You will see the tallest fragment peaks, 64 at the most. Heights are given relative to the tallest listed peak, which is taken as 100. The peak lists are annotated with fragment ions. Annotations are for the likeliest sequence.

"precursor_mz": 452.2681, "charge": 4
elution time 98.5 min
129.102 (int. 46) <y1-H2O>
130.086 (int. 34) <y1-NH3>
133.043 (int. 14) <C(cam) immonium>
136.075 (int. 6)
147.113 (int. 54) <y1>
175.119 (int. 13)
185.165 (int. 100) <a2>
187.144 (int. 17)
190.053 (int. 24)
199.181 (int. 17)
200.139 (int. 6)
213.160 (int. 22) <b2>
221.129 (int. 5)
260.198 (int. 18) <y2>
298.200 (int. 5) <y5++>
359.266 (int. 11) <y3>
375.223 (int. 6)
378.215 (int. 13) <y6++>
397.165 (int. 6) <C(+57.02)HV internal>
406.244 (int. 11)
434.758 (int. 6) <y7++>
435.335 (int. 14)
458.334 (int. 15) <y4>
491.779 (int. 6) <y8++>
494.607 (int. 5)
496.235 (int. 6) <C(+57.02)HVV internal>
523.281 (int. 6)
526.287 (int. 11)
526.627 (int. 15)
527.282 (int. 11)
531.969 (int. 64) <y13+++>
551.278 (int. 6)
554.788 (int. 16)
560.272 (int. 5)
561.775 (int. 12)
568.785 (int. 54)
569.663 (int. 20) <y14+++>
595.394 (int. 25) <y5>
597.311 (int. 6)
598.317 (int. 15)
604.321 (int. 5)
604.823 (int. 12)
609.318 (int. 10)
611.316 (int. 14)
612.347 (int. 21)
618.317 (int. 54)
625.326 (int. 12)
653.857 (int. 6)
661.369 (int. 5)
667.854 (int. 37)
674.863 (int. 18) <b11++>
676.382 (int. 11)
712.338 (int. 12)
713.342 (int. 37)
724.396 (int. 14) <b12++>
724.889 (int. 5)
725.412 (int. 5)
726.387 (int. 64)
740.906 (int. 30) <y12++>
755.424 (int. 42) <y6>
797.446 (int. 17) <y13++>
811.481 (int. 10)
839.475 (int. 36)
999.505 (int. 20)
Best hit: VIINRLDNIC(+57.02)HVVLK - very high, 99%
Modified residues: carbamidomethylation on C10; Precursor error: +4.8 ppm; Cleavages seen: 11 of 14; Observed mass: 1805.043 Da

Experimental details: Organism: Homo sapiens. Conditions of this sample: strain: HEK293T; material: cells. Proteolytic enzyme: trypsin. Precursor fragmentation: HCD.